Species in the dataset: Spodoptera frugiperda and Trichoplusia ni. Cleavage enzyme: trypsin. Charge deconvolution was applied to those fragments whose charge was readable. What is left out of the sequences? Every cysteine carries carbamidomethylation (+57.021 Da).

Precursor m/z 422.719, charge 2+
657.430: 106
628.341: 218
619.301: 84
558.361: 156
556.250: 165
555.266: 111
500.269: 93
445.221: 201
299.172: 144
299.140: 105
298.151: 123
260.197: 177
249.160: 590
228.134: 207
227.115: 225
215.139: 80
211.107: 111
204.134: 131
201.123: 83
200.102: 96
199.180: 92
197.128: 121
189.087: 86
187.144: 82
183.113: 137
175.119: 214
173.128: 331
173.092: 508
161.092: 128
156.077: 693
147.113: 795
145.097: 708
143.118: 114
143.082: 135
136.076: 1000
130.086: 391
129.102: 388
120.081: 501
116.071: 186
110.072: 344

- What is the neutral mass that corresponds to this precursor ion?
  The expression (m/z − 1.00728) × 2 evaluates to 843.423 Da.

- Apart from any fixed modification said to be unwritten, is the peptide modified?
  None to report.

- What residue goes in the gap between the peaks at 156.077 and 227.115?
  The gap is 71.038, which matches alanine (A), residue mass 71.037.

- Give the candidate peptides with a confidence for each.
  TAVQFAAH (99%)

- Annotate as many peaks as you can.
  145.097 a2
156.077 y1
173.092 b2
120.081 immonium F
110.072 immonium H
227.115 y2
445.221 y4
556.250 y5-NH3
299.172 int AVQ
298.151 y3

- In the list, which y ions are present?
  y1, y2, y3 and y4.

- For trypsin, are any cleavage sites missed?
  No site was missed.